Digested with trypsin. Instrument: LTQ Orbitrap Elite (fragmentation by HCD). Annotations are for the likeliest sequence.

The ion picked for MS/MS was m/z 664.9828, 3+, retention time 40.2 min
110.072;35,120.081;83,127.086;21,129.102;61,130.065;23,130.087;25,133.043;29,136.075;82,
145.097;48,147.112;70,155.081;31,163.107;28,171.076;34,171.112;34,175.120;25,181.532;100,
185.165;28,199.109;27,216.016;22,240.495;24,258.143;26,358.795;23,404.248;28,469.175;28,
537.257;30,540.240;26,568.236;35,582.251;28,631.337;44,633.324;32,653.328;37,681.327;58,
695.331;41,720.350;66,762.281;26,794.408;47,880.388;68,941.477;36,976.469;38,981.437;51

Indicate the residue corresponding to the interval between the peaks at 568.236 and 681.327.
Observed 113.091, residue mass 113.084, matched to leucine or isoleucine (L/I).

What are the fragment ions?
y1 +K	147.112
y4 +GTV	404.248
y6 +ND	633.324
y7 +S	720.350
y8 +C(+57.02)	880.388
y9 +T	981.437
b5	568.236
b6 +L	681.327
b7 +L	794.408
b8 +F	941.477
y1-H2O	129.102
y1-NH3	130.087
a5	540.240
a6	653.328
imm(H)	110.072
imm(F)	120.081
imm(C(cam))	133.043

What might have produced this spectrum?
1. VSDEHLLFATC(+57.02)SNDGTVK [firm]

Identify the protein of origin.
Phosphoinositide 3-kinase regulatory subunit 4 (Pik3r4, Q8VD65), residues 1001 to 1018.

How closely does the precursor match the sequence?
From the calculated m/z, 664.9826, an error of +0.4 ppm follows.

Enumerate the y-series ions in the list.
y1, y4, y6, y7, y8 and y9.